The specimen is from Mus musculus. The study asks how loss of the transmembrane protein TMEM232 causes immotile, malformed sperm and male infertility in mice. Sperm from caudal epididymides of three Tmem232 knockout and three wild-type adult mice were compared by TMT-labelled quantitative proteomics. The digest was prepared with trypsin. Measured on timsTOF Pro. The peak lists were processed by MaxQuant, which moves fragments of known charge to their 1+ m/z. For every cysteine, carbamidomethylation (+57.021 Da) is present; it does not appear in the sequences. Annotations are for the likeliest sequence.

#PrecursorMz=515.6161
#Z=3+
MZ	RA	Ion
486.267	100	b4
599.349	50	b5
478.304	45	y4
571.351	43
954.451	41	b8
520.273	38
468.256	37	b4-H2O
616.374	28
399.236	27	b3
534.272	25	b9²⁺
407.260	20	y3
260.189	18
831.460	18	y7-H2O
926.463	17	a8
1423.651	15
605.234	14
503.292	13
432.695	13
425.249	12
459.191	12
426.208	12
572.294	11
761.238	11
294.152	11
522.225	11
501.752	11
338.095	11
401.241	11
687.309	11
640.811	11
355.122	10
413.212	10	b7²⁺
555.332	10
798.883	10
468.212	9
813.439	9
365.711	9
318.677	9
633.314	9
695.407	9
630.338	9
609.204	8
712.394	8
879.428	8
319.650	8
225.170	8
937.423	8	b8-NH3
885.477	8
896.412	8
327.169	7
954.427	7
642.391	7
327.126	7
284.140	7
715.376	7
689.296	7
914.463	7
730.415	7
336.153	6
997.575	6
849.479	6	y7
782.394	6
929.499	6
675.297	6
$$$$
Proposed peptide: RIESLN(-17.03)EEIAFLK [strong, 90%]
Calculated monoisotopic mass: 1543.8246 Da
Precursor error: +1.2 ppm
Bond coverage: 8 of 12
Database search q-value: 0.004
Protein: Desmin (Des, P31001)
Protein positions: 227-239
Protein's organism: Mus musculus
Residues the ladder does not order: R1-E3, F11-K13